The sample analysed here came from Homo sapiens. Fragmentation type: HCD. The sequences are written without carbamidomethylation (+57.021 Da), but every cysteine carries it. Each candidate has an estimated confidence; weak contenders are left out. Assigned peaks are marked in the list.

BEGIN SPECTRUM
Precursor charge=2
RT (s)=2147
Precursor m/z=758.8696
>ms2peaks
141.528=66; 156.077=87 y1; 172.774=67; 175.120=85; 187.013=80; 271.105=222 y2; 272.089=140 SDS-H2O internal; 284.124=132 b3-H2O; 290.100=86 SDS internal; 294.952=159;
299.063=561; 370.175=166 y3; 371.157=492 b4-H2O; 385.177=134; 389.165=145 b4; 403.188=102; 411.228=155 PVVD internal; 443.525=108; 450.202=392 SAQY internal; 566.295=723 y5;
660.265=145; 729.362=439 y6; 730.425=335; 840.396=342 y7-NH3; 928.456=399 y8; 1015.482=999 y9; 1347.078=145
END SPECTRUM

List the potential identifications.
VSDSISAQYPVVDH
Confidence in the match: 99%

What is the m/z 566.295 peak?
m/z 566.295 = y5; the last 5 residues (PVVDH), charge 1+.

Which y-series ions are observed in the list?
y1, y2, y3, y5, y6, y8 and y9.

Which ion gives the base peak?
At m/z 1015.482: y9, corresponding to the last 9 residues (SAQYPVVDH), charge 1+.